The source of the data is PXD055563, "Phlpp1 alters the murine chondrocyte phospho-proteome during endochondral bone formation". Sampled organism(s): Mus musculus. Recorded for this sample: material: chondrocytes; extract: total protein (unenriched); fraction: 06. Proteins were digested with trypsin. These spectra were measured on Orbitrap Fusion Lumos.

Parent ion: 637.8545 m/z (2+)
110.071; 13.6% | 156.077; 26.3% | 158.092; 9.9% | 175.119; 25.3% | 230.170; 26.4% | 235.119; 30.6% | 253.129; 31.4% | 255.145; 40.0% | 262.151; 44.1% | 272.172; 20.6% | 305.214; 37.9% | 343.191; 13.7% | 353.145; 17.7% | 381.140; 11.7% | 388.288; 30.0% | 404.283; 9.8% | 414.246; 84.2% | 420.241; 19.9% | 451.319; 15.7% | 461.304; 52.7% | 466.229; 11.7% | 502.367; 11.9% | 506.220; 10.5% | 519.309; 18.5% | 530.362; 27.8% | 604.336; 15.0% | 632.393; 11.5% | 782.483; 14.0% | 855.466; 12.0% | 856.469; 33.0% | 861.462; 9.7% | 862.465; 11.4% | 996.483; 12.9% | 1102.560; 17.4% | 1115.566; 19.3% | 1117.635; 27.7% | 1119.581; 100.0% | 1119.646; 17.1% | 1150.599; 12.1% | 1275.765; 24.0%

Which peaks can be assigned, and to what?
{"175.12": "y_1 +R", "272.17": "y_2 +P", "414.25": "y_4 +AA", "855.47": "y_8", "420.24": "b_1 +(tmtpro)-D", "519.31": "b_2 +V", "632.39": "b_3 +L", "861.46": "b_5 +ND", "158.09": "y_1-NH3", "255.15": "y_2-NH3", "305.21": "whole tag"}

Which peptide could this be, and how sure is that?
(tmtpro)-DVLNDAAPR
Posterior probability: 0.99
Alternatives: none

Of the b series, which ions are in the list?
b1, b2, b3 and b5.